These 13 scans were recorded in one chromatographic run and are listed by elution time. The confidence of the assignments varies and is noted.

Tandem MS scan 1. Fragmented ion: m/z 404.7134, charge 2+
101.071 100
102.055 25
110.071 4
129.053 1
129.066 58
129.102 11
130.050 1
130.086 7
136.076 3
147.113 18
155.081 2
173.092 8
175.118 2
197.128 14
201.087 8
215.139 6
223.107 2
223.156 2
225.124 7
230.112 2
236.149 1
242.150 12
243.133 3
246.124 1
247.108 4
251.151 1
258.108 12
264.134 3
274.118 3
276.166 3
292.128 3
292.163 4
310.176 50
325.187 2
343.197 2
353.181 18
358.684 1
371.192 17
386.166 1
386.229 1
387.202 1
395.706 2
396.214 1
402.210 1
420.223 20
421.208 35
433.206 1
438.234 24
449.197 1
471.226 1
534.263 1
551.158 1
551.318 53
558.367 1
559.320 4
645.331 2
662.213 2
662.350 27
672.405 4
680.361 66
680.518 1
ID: GAEIQYK, 99%
Mods: none; Precursor error: -0.5 ppm
Assigned peaks: a2 (101.071); y5 (680.361); b2 (129.066); y4 (551.318); y2 (310.176); y3-17 (421.208); y5-18 (662.350); imm. E (102.055); y3 (438.234); y3-18 (420.223); b4-18 (353.181); y1 (147.113); b4 (371.192); b3 (258.108); IQ internal (242.150); y1-18 (129.102); AE-28 internal (173.092); AE internal (201.087); EI-18 internal (225.124); y1-17 (130.086); EI-28 internal (215.139); y2-18 (292.163); QY internal (292.128); imm. Y (136.076); EI internal (243.133); QY-28 internal (264.134); y4(2+) (276.166); a3 (230.112); prec-18(2+) (395.706); a4 (343.197)

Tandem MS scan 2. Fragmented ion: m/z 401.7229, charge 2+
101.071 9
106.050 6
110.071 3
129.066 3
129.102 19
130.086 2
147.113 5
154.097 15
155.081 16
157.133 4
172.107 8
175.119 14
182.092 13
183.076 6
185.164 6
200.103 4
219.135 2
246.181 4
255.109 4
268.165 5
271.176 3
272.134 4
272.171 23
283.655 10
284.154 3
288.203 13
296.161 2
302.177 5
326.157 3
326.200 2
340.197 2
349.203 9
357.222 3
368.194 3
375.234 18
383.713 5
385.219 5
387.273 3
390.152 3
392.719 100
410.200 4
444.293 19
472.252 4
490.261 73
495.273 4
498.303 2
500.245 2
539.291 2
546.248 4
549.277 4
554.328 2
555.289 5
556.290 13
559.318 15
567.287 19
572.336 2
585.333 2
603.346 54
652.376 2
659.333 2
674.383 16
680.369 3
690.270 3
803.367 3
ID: QAIDRLS, 90%
Mods: none; Precursor error: -4.0 ppm
Assigned peaks: prec-18(2+) (392.719); y4 (490.261); y5 (603.346); b5-17 (567.287); y3 (375.234); y6 (674.383); b2-18 (182.092); b5-18(2+) (283.655); b6(2+) (349.203); a1 (101.071); a2 (172.107); y1 (106.050); b2-17 (183.076); IDR internal (385.219); y5(2+) (302.177); y4-18 (472.252); b2 (200.103); DR internal (272.134); b4-18 (410.200); b6-17 (680.369); y3-18 (357.222); IDRL internal (498.303); b3-17 (296.161); b6-18(2+) (340.197); y5-18 (585.333); y2 (219.135)
Likely also present: VLKGSSADGVLR (3+, m/z 401.24): y1 (175.119); y2 (288.203); y3 (387.273); y4 (444.293); y5 (559.318); b6 (572.336)

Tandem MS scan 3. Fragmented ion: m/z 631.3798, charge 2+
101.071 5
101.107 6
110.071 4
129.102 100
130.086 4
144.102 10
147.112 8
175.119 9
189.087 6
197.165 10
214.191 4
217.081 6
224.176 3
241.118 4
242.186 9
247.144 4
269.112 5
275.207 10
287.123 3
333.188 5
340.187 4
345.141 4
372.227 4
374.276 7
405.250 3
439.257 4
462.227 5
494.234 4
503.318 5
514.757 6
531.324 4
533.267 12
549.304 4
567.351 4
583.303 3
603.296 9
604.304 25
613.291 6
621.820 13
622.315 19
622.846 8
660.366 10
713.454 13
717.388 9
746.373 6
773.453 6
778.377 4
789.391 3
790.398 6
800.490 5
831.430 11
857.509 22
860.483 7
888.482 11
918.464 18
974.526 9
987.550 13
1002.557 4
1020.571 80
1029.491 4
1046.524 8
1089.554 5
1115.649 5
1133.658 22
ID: KIYGSPIEVKK, 99%
Mods: none; Precursor error: +0.7 ppm
Assigned peaks: y1-18 (129.102); y9 (1020.571); y8 (857.509); y10 (1133.658); y6 (713.454); b9 (987.550); b8 (888.482); y2 (275.207); b2 (242.186); y1 (147.112); a8 (860.483); y3 (374.276); a1 (101.107); b10 (1115.649); y7 (800.490); y4 (503.318); b5 (549.304); y9-18 (1002.557); y1-17 (130.086); PIEVK internal (567.351); PIE internal (340.187); PIEV internal (439.257); a2 (214.191); b2-18 (224.176); b3 (405.250)
Likely also present: SEQSNLAAETGR (2+, m/z 631.80): y1 (175.119); b2 (217.081); y3 (333.188); b3 (345.141); y5 (533.267); y6 (604.304); y7 (717.388); y8 (831.430); y9 (918.464); y10 (1046.524)

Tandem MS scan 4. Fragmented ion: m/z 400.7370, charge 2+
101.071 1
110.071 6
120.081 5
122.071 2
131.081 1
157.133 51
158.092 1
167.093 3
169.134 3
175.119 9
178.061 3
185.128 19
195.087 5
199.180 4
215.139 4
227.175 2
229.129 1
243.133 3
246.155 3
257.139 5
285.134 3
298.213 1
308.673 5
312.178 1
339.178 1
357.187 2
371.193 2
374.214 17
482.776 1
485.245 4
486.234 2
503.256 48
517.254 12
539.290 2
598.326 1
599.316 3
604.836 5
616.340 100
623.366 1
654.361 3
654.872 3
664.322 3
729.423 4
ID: ALLEQAR, 99%
Mods: none; Precursor error: +5.3 ppm
Assigned peaks: y5 (616.340); a2 (157.133); y4 (503.256); b2 (185.128); y3 (374.214); y1 (175.119); y5(2+) (308.673); y6 (729.423); LE-28 internal (215.139); y4-18 (485.245); LL-28 internal (199.180); LE internal (243.133); y2 (246.155); y5-17 (599.316); y3-17 (357.187); LEQ internal (371.193); y4-17 (486.234); LL internal (227.175); y5-18 (598.326); y1-17 (158.092); y2-17 (229.129); b3 (298.213); imm. Q (101.071)

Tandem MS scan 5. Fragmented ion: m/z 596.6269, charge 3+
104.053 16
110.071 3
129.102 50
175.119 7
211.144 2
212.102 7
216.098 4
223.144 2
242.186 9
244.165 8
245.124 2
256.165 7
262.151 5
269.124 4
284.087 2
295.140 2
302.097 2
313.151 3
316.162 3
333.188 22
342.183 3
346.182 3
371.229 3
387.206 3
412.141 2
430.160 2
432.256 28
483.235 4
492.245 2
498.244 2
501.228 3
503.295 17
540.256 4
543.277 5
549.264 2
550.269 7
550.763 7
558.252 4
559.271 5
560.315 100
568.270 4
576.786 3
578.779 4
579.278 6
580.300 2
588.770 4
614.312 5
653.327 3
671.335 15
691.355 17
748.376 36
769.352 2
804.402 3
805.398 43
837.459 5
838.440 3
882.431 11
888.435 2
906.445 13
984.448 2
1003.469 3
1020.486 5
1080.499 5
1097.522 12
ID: LKEGDAGPNTGGMGAVASR, 95%
Mods: none; Precursor error: -2.4 ppm
Assigned peaks: y6 (560.315); y9 (805.398); y8 (748.376); y4 (432.256); y3 (333.188); y5 (503.295); y7 (691.355); imm. M (104.053); b7 (671.335); y10 (906.445); b12 (1097.522); b9 (882.431); b2 (242.186); y12-18(2+) (550.269); y12-17(2+) (550.763); PN internal (212.102); y1 (175.119); y12(2+) (559.271); b5 (543.277); y2 (262.151); y11 (1020.486); b6 (614.312); b12-17 (1080.499); b10-18(2+) (483.235); y13-18(2+) (578.779); NT internal (216.098); b12-18(2+) (540.256); GPN internal (269.124); b7-18 (653.327); y11-17 (1003.469); PNT internal (313.151); b3 (371.229); y7(2+) (346.182); y3-17 (316.162); y10-18 (888.435); b12(2+) (549.264); y2-17 (245.124); EGD internal (302.097); b10(2+) (492.245); EGD-18 internal (284.087); PNT-18 internal (295.140)

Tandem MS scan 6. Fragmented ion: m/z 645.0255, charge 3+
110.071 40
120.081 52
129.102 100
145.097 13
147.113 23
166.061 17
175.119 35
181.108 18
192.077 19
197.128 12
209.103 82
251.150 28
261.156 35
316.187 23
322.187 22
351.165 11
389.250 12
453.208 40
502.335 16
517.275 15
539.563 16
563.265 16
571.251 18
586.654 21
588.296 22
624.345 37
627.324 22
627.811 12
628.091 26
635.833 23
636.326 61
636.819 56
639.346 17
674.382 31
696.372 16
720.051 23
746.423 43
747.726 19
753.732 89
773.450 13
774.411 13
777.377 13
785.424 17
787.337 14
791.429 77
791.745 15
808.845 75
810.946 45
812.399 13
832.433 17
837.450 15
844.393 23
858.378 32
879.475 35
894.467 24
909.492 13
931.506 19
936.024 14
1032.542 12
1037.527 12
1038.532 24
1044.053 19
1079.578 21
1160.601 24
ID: ATEFRINVTQKPSGVSAK, 90%
Mods: none; Precursor error: +6.1 ppm
Assigned peaks: y1-18 (129.102); imm. F (120.081); b10 (1160.601); y1 (147.113); b8 (931.506); prec-17(3+) (639.346); b7 (832.433); y8 (773.450); a2 (145.097); b9 (1032.542)

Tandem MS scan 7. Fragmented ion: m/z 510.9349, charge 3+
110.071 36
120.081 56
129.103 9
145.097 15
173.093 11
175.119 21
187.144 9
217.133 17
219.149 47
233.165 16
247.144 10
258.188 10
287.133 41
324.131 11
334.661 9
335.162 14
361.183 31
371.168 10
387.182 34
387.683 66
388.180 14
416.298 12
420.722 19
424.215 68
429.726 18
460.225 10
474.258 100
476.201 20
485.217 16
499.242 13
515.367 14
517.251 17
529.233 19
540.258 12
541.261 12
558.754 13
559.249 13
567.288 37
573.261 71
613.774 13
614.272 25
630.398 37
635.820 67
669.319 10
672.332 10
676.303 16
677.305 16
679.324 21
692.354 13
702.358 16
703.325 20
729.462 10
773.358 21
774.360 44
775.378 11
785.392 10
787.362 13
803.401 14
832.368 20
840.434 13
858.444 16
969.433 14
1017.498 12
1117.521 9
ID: FLHADVRDASLMR, 90%; else EHIHILDVPDGER isolated at M+1, 10%
Mods: none; Precursor error: +3.6 ppm
Assigned peaks, assuming the first: y8(2+) (474.258); y11(3+) (424.215); y11(2+) (635.820); imm. F (120.081); y10(2+) (567.288); imm. H (110.071); y1 (175.119); a2 (233.165); y12(2+) (692.354); HAD internal (324.131)
Likely also present: ATRFPETVDVKLR (3+, m/z 511.29): b2 (173.093); y3 (416.298); y4 (515.367); b6 (702.358); y6 (729.462); b7 (803.401); b9 (1017.498)

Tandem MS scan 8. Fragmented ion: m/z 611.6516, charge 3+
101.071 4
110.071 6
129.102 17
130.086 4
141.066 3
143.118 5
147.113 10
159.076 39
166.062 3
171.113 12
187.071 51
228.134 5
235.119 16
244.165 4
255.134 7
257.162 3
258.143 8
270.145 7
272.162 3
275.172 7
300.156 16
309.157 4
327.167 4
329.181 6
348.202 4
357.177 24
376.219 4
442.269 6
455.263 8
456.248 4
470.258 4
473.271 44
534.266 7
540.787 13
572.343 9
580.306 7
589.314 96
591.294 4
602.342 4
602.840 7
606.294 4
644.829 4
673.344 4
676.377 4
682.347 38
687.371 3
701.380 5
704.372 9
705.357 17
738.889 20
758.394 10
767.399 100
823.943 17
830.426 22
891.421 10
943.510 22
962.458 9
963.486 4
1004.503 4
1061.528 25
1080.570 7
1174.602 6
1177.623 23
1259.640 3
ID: DALGLGEPHIEEVPTQK, 99%
Mods: none; Precursor error: +0.8 ppm
Assigned peaks: y14(2+) (767.399); y10(2+) (589.314); b2 (187.071); y4 (473.271); a2 (159.076); y12(2+) (682.347); b4 (357.177); y10 (1177.623); y8 (943.510); y7 (830.426); y13(2+) (738.889); PHIEEV internal (705.357); y15(2+) (823.943); y1-18 (129.102); PH internal (235.119); b3 (300.156); y9(2+) (540.787); LG internal (171.113); y1 (147.113); y14-18(2+) (758.394); y5 (572.343); y2-17 (258.143); y4-18 (455.263); y10-18(2+) (580.306); y2 (275.172); y9 (1080.570); a4 (329.181); imm. H (110.071); a5 (442.269); LG-28 internal (143.118); y6 (701.380); y4-18(2+) (228.134); y3 (376.219); b5 (470.258); y1-17 (130.086); imm. Q (101.071); y11-18(2+) (644.829); PTQ internal (327.167); y4-17 (456.248); PTQ-18 internal (309.157); PHI internal (348.202); y12-18(2+) (673.344); y2-18 (257.162); a3 (272.162)

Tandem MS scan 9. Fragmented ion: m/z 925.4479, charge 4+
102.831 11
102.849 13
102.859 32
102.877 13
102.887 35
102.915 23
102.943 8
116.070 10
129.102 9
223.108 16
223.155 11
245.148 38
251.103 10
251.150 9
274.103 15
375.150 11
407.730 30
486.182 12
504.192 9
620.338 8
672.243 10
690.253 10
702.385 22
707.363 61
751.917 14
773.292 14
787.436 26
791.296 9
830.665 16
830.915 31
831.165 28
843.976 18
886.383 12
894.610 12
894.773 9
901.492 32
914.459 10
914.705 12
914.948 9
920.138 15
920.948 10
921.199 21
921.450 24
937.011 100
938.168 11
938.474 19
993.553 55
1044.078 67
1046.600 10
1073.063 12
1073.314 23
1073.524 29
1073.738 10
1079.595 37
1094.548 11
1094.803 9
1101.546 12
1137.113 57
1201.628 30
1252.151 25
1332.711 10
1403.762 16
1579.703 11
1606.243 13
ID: SYEPEAASLRWSSDGREGYSIETLAEPLDRGTR, 60%
Assigned peaks: y19(3+) (707.363); y4(2+) (245.148); y30(4+) isotope (830.915); y7(2+) (407.730); y30(4+) 2nd isotope (831.165); prec-17(4+) isotope (921.450); prec-17(4+) (921.199); a2 (223.108); y30(4+) (830.665); b14 (1579.703); b2 (251.103); prec-18(4+) (920.948)

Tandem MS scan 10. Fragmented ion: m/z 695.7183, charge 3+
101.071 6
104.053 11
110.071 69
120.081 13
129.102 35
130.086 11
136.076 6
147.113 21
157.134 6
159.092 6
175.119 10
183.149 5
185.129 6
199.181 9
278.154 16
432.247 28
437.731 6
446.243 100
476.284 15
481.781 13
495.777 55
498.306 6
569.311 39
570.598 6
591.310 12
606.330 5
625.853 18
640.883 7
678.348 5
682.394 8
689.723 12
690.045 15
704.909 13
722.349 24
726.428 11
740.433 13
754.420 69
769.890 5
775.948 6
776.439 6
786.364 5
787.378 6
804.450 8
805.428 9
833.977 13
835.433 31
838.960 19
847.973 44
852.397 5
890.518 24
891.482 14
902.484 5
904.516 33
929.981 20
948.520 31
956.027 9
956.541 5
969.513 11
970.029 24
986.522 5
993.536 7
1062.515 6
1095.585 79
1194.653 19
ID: RLVEAGQHVFLLMDSITR, 90%
Mods: none; Precursor error: +6.2 ppm
Assigned peaks: b8(2+) (446.243); y9 (1095.585); b7 (754.420); imm. H (110.071); b9(2+) (495.777); b10(2+) (569.311); y8 (948.520); y7 (835.433); y6 (722.349); y10 (1194.653); b11(2+) (625.853); y4 (476.284); b8 (891.482); imm. F (120.081); y5 (591.310); imm. M (104.053); a7 (726.428); y1 (175.119); b14(2+) (805.428); b12(2+) (682.394); imm. Q (101.071); b4 (498.306); b8-17(2+) (437.731)

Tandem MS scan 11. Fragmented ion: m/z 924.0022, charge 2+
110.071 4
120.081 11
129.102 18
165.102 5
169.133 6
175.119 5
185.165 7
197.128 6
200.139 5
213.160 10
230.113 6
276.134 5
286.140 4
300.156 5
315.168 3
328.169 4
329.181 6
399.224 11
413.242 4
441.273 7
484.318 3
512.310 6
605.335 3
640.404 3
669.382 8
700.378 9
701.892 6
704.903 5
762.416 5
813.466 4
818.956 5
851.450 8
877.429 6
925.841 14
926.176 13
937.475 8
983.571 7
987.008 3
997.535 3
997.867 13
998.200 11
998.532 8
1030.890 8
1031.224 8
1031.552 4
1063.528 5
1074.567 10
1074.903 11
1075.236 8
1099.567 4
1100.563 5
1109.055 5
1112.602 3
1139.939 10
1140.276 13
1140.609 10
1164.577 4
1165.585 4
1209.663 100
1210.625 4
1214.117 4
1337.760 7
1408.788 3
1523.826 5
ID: TQVLQITPIGLM(+15.99)EMTR, 50%; else TQVLQITPIGLMEM(+15.99)TR, 35%
Assigned peaks, assuming the first: b3 (329.181); b2 (230.113); y1 (175.119); y9 (1063.528); y10 isotope (1165.585); y10 (1164.577)

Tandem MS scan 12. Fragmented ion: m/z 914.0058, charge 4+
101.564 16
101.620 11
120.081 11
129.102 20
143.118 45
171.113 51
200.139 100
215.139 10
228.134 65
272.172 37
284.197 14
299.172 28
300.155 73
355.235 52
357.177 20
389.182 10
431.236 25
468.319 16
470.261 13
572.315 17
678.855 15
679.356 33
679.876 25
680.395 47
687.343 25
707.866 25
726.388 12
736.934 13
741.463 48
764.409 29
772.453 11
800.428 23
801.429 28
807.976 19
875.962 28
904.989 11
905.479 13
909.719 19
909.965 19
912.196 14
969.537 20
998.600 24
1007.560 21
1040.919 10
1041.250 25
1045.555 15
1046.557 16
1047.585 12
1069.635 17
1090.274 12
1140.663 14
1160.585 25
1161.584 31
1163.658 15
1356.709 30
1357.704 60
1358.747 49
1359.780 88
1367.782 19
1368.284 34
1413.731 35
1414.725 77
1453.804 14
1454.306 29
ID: NIASFTIGDPAQLLVNMKEKGVWAAGTVPVEIRK, 90%
Mods: none; Precursor error: +3.6 ppm
Assigned peaks: a2 (200.139); b2 (228.134); QLL internal (355.235); y6 (741.463); y25(2+) isotope (1368.284); b26(2+) (1356.709); y27(2+) isotope (1454.306); b3 (299.172); y29(3+) isotope (1041.250); y9 (998.600); y1-18 (129.102); y27(3+) (969.537); y25(2+) (1367.782); y10 (1069.635); y27(2+) (1453.804); y25(3+) (912.196); y11 (1140.663); imm. F (120.081); y29(3+) (1040.919)
Likely also present: GIEIGPVDMLIDSNVPR (2+, m/z 912.98): b2 (171.113); y2 (272.172); b3 (300.155); b5 (470.261); y5 (572.315); y6 (687.343); y7 (800.428)

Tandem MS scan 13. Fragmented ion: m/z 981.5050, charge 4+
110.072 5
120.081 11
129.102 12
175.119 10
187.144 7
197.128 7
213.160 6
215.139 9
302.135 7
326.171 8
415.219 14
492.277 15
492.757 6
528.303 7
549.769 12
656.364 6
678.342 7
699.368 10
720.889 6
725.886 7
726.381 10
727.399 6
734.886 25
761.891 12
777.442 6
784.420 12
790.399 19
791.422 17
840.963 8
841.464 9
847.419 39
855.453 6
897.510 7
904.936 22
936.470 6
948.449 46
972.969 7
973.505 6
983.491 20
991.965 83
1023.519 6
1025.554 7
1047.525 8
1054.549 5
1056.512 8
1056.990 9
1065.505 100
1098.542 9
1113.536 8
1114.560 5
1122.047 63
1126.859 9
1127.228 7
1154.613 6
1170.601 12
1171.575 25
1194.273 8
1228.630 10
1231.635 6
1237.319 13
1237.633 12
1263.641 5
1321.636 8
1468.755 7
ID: ITEALQQAGLEKDALVIFSSDNGPVLDDGYRDFAVR, 99%
Mods: none; Precursor error: +4.1 ppm
Assigned peaks: y19(2+) (1065.505); y18(2+) (991.965); y20(2+) (1122.047); y17(2+) (948.449); y15(2+) (847.419); y21(2+) (1171.575); b14(2+) (734.886); y16(2+) (904.936); y8 (983.491); y14(2+) (790.399); b15(2+) (791.422); b4 (415.219); y13(2+) (761.891); y9(2+) (549.769); b7 (784.420); imm. F (120.081); y1 (175.119); b13(2+) (699.368); b14-17(2+) (726.381); b16(2+) isotope (841.464); y9 (1098.542); y19-17(2+) (1056.990); b2 (215.139); y19-18(2+) (1056.512); b3-18 (326.171); y20-17(2+) (1113.536); b16(2+) (840.963); TEA internal (302.135); b10 (1025.554); b14 (1468.755); a2 (187.144); b14-18(2+) (725.886); b17(2+) (897.510); b5 (528.303); b2-18 (197.128); b8 (855.453); LV internal (213.160); b6 (656.364); y28(3+) (1023.519); b11 (1154.613); y23(2+) (1263.641)

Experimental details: The material is from Akkermansia muciniphila ATCC BAA-835. Sample details: strain: MucT (ATCC BAA-835); material: cells; medium: basal medium; treatment: vehicle control; time: 21 h. Protease: trypsin. The spectra come from Orbitrap Exploris 480, and fragmentation was by HCD.